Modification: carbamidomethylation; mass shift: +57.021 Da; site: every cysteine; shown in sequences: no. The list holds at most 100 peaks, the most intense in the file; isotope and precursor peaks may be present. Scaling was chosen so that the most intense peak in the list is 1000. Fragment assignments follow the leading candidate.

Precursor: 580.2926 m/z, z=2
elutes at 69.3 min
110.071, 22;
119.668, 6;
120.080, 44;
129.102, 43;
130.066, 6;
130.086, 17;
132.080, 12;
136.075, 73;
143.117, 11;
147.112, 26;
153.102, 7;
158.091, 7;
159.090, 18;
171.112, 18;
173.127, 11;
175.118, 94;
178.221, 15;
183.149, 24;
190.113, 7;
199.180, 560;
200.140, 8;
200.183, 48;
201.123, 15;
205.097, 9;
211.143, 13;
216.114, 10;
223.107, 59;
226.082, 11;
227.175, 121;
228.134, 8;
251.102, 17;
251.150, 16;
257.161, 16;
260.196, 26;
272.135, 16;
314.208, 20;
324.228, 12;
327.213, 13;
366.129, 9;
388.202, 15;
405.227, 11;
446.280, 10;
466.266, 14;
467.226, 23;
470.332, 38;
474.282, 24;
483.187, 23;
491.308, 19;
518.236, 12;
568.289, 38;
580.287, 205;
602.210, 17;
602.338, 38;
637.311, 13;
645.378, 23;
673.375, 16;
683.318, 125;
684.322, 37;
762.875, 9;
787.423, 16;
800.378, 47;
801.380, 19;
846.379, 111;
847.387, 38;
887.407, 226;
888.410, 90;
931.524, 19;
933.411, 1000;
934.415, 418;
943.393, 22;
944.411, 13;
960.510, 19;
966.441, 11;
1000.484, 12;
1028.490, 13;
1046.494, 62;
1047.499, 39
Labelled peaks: y1 (175.118); y3 (405.227); y4 (568.289); y5 (683.318); y6 (846.379); y7 (933.411); y8 (1046.494); b2 (227.175); b3 (314.208); y1-NH3 (158.091); y2-NH3 (257.161); y3-NH3 (388.202); y8-H2O (1028.490); a2 (199.180); internal IS-CO (173.127); internal IS (201.123); internal SY-CO (223.107); internal SY (251.102); internal SYS(+27.99) (366.129); Y immonium (136.075); a2 isotope (200.183); y5 isotope (684.322); y6 isotope (847.387); y7 isotope (934.415); y8 isotope (1047.499)
Putative peptide: LISYS(+27.99)YMVR, 0.90
Mods: formylation on S5
Chemical formula: C53H82N12O15S
Matched intensity: 68%
Bonds covered: 7 of 8
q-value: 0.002
From protein: Epoxide hydrolase 1 (EPHX1, P07099)

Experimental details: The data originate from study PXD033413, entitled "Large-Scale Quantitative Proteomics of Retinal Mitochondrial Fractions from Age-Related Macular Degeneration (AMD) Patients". The sample derives from Homo sapiens. Sample conditions: material: retinal pigment epithelium, organelle-enriched fraction; clinical group: no AMD (Minnesota Grading System stage 1). Proteins were proteolysed with trypsin. Mass spectrometer: Orbitrap Fusion Lumos.